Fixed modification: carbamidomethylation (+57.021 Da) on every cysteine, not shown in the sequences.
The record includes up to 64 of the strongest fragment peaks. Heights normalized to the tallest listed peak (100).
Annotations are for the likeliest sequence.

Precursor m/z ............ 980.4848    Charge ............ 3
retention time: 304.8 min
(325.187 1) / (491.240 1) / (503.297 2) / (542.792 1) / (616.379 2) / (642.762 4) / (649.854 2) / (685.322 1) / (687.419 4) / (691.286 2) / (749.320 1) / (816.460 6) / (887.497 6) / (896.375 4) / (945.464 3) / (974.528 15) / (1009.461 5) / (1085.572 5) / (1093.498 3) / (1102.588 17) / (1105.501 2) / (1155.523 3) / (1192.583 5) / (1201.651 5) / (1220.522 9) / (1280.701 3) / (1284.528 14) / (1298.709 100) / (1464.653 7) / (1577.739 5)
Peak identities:
mz,ion
325.187,int. PVQ
503.297,y5
542.792,y11-H2O²⁺
616.379,y6
642.762,b10²⁺
649.854,y13²⁺
687.419,y7
691.286,b11²⁺
749.320,b6
816.460,y8
887.497,y9
896.375,b7
945.464,b8-CH4SO
974.528,y10
1009.461,b8
1085.572,y11-NH3
1102.588,y11
1105.501,b9-CH4SO
1201.651,y12
1220.522,b10-CH4SO
1280.701,y13-H2O
1284.528,b10
1298.709,y13
1464.653,b12-CH4SO
1577.739,b13-CH4SO
First choice: LM(ox)GHFM(ox)FLCDPFIPVQSAEALSAVAR
Confidence: 0.99
Formula: C132H203N33O37S3
Error: +5.0 ppm
Backbone bonds with an ion: 14 of 25
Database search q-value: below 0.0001
Stretches of unproven order: L1-M6, C9-D10, F12-I13, S22-R26

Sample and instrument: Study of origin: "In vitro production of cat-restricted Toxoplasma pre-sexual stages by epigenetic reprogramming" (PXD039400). The study's record names Homo sapiens and Toxoplasma gondii RH. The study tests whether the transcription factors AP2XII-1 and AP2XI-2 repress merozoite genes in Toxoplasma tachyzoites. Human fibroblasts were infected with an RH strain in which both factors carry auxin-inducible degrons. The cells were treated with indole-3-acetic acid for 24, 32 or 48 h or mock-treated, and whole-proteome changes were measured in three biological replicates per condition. Conditions of this sample: strain: RH AP2XII-1 mAID / AP2XI-2 mAID; material: infected human foreskin fibroblast cells; genotype: AP2XII-1 and AP2XI-2 conditional double knockdown (auxin-inducible degron); treatment: indole-3-acetic acid (AP2 depletion); time: 48 h; medium: DMEM with 10% fetal bovine serum. Digestion: trypsin. The measurements were made on Q Exactive HF.